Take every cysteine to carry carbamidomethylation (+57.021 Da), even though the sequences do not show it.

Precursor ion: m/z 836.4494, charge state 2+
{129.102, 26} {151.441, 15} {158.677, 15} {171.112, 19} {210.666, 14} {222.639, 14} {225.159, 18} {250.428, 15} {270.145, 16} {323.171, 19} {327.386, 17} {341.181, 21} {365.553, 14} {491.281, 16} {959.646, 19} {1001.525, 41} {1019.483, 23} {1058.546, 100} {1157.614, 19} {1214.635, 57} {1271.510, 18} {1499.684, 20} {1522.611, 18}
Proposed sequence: AVTSVGVGPANEVSGSIK
Confidence: 90%
Monoisotopic mass: 1670.8839 Da
Mass error: +0.2 ppm
Matched intensity: 54%
Bonds covered: 6 of 17
Order not shown by the fragments: A1-V2, T3-V5, P9-V13, S14-K18
Peak identities:
{129.102, 26}(y1-H2O) {151.441, 15}(?) {158.677, 15}(?) {171.112, 19}(b2) {210.666, 14}(?) {222.639, 14}(?) {225.159, 18}(?) {250.428, 15}(?) {270.145, 16}(?) {323.171, 19}(?) {327.386, 17}(?) {341.181, 21}(b4-H2O) {365.553, 14}(?) {491.281, 16}(y5) {959.646, 19}(?) {1001.525, 41}(y10) {1019.483, 23}(?) {1058.546, 100}(y11) {1157.614, 19}(y12) {1214.635, 57}(y13) {1271.510, 18}(?) {1499.684, 20}(?) {1522.611, 18}(?)

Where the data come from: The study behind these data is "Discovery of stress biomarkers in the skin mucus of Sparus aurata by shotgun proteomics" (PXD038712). Sample source (organism): Sparus aurata. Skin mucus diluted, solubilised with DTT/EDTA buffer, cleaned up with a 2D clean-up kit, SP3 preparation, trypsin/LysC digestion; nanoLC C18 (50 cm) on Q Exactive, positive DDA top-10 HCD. Sample conditions: material: skin mucus; treatment: hypoxia. Protein digestion was performed with trypsin. The data come from Q Exactive.